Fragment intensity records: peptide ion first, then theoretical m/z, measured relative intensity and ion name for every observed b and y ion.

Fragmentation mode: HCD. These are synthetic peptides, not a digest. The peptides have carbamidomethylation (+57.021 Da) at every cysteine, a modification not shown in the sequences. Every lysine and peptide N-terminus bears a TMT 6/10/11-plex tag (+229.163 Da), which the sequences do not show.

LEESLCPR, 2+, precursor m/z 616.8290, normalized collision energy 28
m/z 175.119; rel 29; id y1
m/z 272.172; rel 65; id y2
m/z 343.254; rel 81; id b1
m/z 432.202; rel 15; id y3
m/z 472.297; rel 73; id b2
m/z 545.286; rel 15; id y4
m/z 601.339; rel 90; id b3
m/z 632.318; rel 100; id y5
m/z 688.371; rel 52; id b4
m/z 761.361; rel 44; id y6
m/z 801.456; rel 65; id b5
m/z 890.404; rel 50; id y7
m/z 961.486; rel 88; id b6

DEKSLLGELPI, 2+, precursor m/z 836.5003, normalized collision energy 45
m/z 229.155; rel 100; id y2
m/z 342.239; rel 2; id y3
m/z 345.197; rel 21; id b1
m/z 474.240; rel 13; id b2
m/z 516.310; rel 45; id b5^2
m/z 572.853; rel 33; id b6^2
m/z 601.363; rel 53; id b7^2
m/z 665.885; rel 57; id b8^2
m/z 722.427; rel 3; id b9^2
m/z 831.498; rel 9; id b3
m/z 918.530; rel 12; id b4
m/z 1031.614; rel 11; id b5
m/z 1144.698; rel 7; id b6
m/z 1201.719; rel 8; id b7
m/z 1330.762; rel 8; id b8

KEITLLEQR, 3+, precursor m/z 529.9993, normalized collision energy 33
m/z 175.119; rel 41; id y1
m/z 294.218; rel 11; id b1^2
m/z 303.178; rel 100; id y2
m/z 358.739; rel 48; id b2^2
m/z 415.281; rel 23; id b3^2
m/z 432.220; rel 3; id y3
m/z 465.805; rel 32; id b4^2
m/z 522.347; rel 63; id b5^2
m/z 545.304; rel 6; id y4
m/z 578.889; rel 53; id b6^2
m/z 643.410; rel 88; id b7^2
m/z 658.388; rel 4; id y5
m/z 707.440; rel 12; id b8^2
m/z 759.436; rel 9; id y6
m/z 872.520; rel 5; id y7
m/z 1001.563; rel 3; id y8

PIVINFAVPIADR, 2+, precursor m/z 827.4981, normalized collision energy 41
m/z 175.119; rel 100; id y1
m/z 290.146; rel 6; id y2
m/z 440.307; rel 88; id b2
m/z 539.375; rel 76; id b3
m/z 571.320; rel 36; id y5
m/z 652.460; rel 27; id b4
m/z 670.388; rel 8; id y6
m/z 741.425; rel 14; id y7
m/z 766.502; rel 47; id b5
m/z 888.494; rel 15; id y8
m/z 913.571; rel 16; id b6
m/z 984.608; rel 21; id b7
m/z 1002.537; rel 24; id y9
m/z 1083.676; rel 5; id b8
m/z 1115.621; rel 21; id y10
m/z 1214.689; rel 11; id y11
m/z 1327.773; rel 5; id y12

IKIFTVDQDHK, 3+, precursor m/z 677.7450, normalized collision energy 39
m/z 257.171; rel 15; id y2^2
m/z 314.684; rel 2; id y3^2
m/z 343.254; rel 34; id b1
m/z 350.760; rel 44; id b2^2
m/z 376.276; rel 82; id y1
m/z 407.302; rel 32; id b3^2
m/z 436.227; rel 3; id y5^2
m/z 480.836; rel 32; id b4^2
m/z 513.335; rel 100; id y2
m/z 531.360; rel 24; id b5^2
m/z 580.894; rel 4; id b6^2
m/z 628.362; rel 12; id y3
m/z 638.407; rel 24; id b7^2
m/z 700.512; rel 29; id b2
m/z 702.437; rel 3; id b8^2
m/z 756.420; rel 13; id y4
m/z 759.950; rel 10; id b9^2
m/z 813.596; rel 13; id b3
m/z 828.480; rel 2; id b10^2
m/z 844.990; rel 2; id y10^2
m/z 871.447; rel 15; id y5
m/z 960.665; rel 10; id b4
m/z 970.516; rel 5; id y6
m/z 1061.712; rel 6; id b5
m/z 1071.563; rel 6; id y7
m/z 1160.781; rel 2; id b6
m/z 1218.632; rel 6; id y8
m/z 1275.808; rel 9; id b7
m/z 1331.716; rel 3; id y9
m/z 1518.893; rel 5; id b9

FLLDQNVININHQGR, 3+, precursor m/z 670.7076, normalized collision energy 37
m/z 175.119; rel 8; id y1
m/z 232.140; rel 12; id y2
m/z 249.133; rel 5; id y4^2
m/z 306.154; rel 5; id y5^2
m/z 360.199; rel 15; id y3
m/z 362.696; rel 3; id y6^2
m/z 377.239; rel 21; id b1
m/z 419.718; rel 8; id y7^2
m/z 476.260; rel 6; id y8^2
m/z 490.323; rel 70; id b2
m/z 497.258; rel 23; id y4
m/z 525.794; rel 1; id y9^2
m/z 603.407; rel 81; id b3
m/z 611.301; rel 45; id y5
m/z 718.434; rel 94; id b4
m/z 724.385; rel 29; id y6
m/z 838.428; rel 100; id y7
m/z 846.492; rel 64; id b5
m/z 951.512; rel 80; id y8
m/z 960.535; rel 88; id b6
m/z 1050.580; rel 10; id y9
m/z 1059.604; rel 21; id b7
m/z 1164.623; rel 7; id y10
m/z 1172.688; rel 3; id b8
m/z 1286.731; rel 2; id b9

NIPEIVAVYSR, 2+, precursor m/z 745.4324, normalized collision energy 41
m/z 175.119; rel 16; id y1
m/z 262.151; rel 5; id y2
m/z 344.213; rel 100; id b1
m/z 425.214; rel 6; id y3
m/z 457.297; rel 33; id b2
m/z 524.283; rel 4; id y4
m/z 554.350; rel 1; id b3
m/z 595.320; rel 6; id y5
m/z 683.393; rel 25; id b4
m/z 694.388; rel 5; id y6
m/z 796.477; rel 25; id b5
m/z 807.472; rel 14; id y7
m/z 895.545; rel 9; id b6
m/z 936.515; rel 5; id y8
m/z 966.582; rel 11; id b7
m/z 1033.568; rel 64; id y9
m/z 1065.651; rel 4; id b8
m/z 1146.652; rel 10; id y10

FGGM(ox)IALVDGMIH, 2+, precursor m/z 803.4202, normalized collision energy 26
m/z 156.077; rel 100; id y1
m/z 269.161; rel 29; id y2
m/z 377.239; rel 3; id b1
m/z 400.201; rel 2; id y3
m/z 457.223; rel 27; id y4
m/z 572.250; rel 11; id y5
m/z 638.317; rel 3; id b4
m/z 671.318; rel 5; id y6
m/z 751.401; rel 5; id b5
m/z 784.402; rel 4; id y7
m/z 822.438; rel 10; id b6
m/z 855.439; rel 3; id y8
m/z 935.522; rel 13; id b7
m/z 1034.591; rel 10; id b8
m/z 1149.618; rel 16; id b9
m/z 1206.639; rel 9; id b10
m/z 1229.602; rel 2; id y12
m/z 1337.679; rel 23; id b11
m/z 1450.764; rel 36; id b12

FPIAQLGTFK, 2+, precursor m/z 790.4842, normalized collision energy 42
m/z 376.276; rel 42; id y1
m/z 377.239; rel 100; id b1
m/z 474.291; rel 17; id b2
m/z 523.344; rel 27; id y2
m/z 587.375; rel 18; id b3
m/z 602.369; rel 1; id y9^2
m/z 624.392; rel 12; id y3
m/z 658.413; rel 15; id b4
m/z 681.413; rel 36; id y4
m/z 786.471; rel 14; id b5
m/z 794.497; rel 19; id y5
m/z 899.555; rel 3; id b6
m/z 922.556; rel 6; id y6
m/z 956.577; rel 3; id b7
m/z 993.593; rel 12; id y7
m/z 1057.624; rel 1; id b8
m/z 1106.677; rel 2; id y8
m/z 1203.730; rel 12; id y9

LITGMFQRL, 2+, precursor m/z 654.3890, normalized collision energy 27
m/z 132.102; rel 3; id y1
m/z 288.203; rel 5; id y2
m/z 343.254; rel 78; id b1
m/z 456.338; rel 48; id b2
m/z 557.386; rel 19; id b3
m/z 588.842; rel 100; id b8^2
m/z 614.407; rel 13; id b4
m/z 745.448; rel 44; id b5
m/z 751.392; rel 18; id y6
m/z 852.440; rel 40; id y7
m/z 892.516; rel 28; id b6
m/z 965.524; rel 46; id y8
m/z 1020.575; rel 11; id b7